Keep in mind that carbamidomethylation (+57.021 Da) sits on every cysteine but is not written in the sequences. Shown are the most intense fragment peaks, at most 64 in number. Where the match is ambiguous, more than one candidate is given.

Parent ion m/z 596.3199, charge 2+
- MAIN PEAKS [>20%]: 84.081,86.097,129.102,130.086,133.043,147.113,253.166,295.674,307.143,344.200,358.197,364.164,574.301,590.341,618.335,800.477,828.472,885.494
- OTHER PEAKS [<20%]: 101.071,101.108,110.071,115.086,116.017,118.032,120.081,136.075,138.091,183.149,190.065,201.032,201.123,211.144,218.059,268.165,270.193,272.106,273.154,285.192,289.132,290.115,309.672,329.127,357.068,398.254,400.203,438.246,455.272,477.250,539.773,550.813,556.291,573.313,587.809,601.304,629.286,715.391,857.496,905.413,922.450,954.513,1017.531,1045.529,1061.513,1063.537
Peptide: IRQGYPIGCK [99%]
Modified residues: only the fixed ones
Theoretical neutral mass: 1190.6230 Da
Share of listed intensity explained: 88%
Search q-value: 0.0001
Peaks accounted for:
- y1, 147.11
- y2, 307.14
- y3, 364.16
- y4, 477.25
- y5, 574.30
- y8, 922.45
- y9(2+), 539.77
- b2, 270.19
- b3, 398.25
- b4, 455.27
- b5, 618.34
- b5(2+), 309.67
- b6, 715.39
- b6(2+), 358.20
- b7, 828.47
- b8, 885.49
- b9, 1045.53
- y1-H2O, 129.10
- y1-NH3, 130.09
- y2-H2O, 289.13
- y2-NH3, 290.12
- y8-NH3, 905.41
- y9-NH3, 1061.51
- b2-NH3, 253.17
- b4-NH3, 438.25
- b5-NH3, 601.30
- a5, 590.34
- a7, 800.48
- a8, 857.50
- a9, 1017.53
- precursor-NH3(2+), 587.81
- int. PI-CO, 183.15
- int. GC-CO, 190.07
- int. PI, 211.14
- int. GC, 218.06
- int. PIG, 268.17
- immonium K-NH3, 84.08
- immonium L/I, 86.10
- immonium Q, 101.07
- immonium K, 101.11
- immonium C(cam), 133.04
- immonium Y, 136.08

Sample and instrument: Recorded for this sample: method: data-dependent acquisition. The proteins underwent trypsin digestion. The fragmentation method was HCD.